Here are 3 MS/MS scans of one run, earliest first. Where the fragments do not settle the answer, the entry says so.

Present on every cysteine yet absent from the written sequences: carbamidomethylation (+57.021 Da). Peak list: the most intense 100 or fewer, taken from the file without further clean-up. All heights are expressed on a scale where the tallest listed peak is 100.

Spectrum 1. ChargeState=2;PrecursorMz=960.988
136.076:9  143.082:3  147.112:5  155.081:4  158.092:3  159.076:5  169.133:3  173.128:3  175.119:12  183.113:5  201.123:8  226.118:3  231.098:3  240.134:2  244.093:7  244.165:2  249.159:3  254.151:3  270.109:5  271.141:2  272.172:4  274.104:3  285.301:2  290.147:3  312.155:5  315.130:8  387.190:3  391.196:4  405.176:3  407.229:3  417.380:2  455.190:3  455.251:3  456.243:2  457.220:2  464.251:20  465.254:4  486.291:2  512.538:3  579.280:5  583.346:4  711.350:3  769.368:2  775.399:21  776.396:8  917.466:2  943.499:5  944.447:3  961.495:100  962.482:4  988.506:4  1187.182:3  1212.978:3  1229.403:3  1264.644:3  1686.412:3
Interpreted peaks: y1 = 147.11, y3 = 407.23, y4 = 464.25, y5 = 579.28, y7 = 775.40, y9 = 988.51, y11 = 1264.64, b2 = 201.12, b4 = 387.19, b2-H2O = 183.11, b3-H2O = 254.15, a2 = 173.13, a3 = 244.17, int. AA = 143.08, int. GP = 155.08, int. SA = 159.08, int. DQ = 244.09, int. DGP = 270.11, int. QAA = 271.14, int. SAD = 274.10, int. PVD = 312.16, int. ADQ = 315.13, int. YIN = 391.20, immonium Y = 136.08, y4 13C = 465.25, y7 13C = 776.40
Candidate: LSADQAAYINVPVDGPYK
Estimated confidence: 0.99
PTMs: none
Protein match: Adenosylhomocysteinase (CHLRE_03g204250v5, A8IXE0)
Neutral mass: 1919.961 Da

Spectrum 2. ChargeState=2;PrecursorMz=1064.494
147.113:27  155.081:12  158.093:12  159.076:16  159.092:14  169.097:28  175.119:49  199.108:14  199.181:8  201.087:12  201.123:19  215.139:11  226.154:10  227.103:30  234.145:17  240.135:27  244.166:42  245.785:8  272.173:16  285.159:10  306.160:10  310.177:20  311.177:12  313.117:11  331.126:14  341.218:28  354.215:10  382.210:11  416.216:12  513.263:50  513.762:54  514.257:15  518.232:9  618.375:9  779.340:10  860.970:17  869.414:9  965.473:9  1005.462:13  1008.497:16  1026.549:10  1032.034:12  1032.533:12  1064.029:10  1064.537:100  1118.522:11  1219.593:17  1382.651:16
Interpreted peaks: y1 = 175.12, y2 = 306.16, y8 = 1005.46, y10 = 1219.59, y11 = 1382.65, y1-NH3 = 158.09, b2-NH3 = 227.10
Candidate: KDSADDLYTLTAHFNEMR isolated at M+1
Estimated confidence: 0.80
Neutral mass: 2126.973 Da (M+1 peak)

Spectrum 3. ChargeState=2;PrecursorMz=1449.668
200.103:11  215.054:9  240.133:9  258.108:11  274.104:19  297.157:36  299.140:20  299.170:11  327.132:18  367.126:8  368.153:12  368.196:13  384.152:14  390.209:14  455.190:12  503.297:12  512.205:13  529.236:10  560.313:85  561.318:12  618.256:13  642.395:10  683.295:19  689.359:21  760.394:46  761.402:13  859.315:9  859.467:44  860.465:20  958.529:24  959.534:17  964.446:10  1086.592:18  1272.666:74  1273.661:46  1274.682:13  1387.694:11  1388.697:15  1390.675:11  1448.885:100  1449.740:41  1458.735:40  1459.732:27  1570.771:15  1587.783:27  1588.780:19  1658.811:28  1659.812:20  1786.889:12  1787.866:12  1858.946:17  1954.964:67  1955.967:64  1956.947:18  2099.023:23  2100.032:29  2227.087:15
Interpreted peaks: y3 = 390.21, y4 = 503.30, y5 = 560.31, y6 = 689.36, y7 = 760.39, y8 = 859.47, y9 = 958.53, y10 = 1086.59, y11 = 1272.67, y12 = 1387.69, y13 = 1458.74, y14 = 1587.78, y15 = 1658.81, y16 = 1786.89, y18 = 1954.96, y20 = 2099.02, y22 = 2227.09, b2 = 327.13, y14-NH3 = 1570.77, a2 = 299.14, int. AQ = 200.10, int. EGA = 258.11, int. SEG = 274.10, int. PAQ = 297.16, int. GLQ = 299.17, int. PAQA = 368.20, y5 13C = 561.32, y7 13C = 761.40, y8 13C = 860.47, y9 13C = 959.53, y11 13C = 1273.66, y12 13C = 1388.70, y13 13C = 1459.73, y14 13C = 1588.78, y15 13C = 1659.81, y18 13C = 1955.97, y20 13C = 2100.03
Candidate: YYSEGAGAGSPAQAEADWQVVAEGLQSR isolated at M+1
Estimated confidence: 0.99
PTMs: none
Protein match: SAM domain-containing protein (CHLRE_01g004550v5, A0A2K3E531)
Neutral mass: 2897.321 Da (M+1 peak)

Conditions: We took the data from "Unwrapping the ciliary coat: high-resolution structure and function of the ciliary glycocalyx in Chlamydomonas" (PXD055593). This sample is of Chlamydomonas reinhardtii origin. The study characterises the ciliary glycocalyx of Chlamydomonas reinhardtii, whose main component is the mucin-like glycoprotein FMG1B, using cryo-EM, cryo-ET and proteomics, and compares wild type with fmg1b and fmg1a-fmg1b mutants. The runs deposited here are in-source CID LC-MS/MS analyses of isolated cilia from the wild-type strain, used to identify N-glycosites of FMG1B. Sample conditions: strain: M32; genotype: wild type; material: isolated cilia. Cleavage enzyme: trypsin. Which instrument and fragmentation? Q Exactive HF and HCD.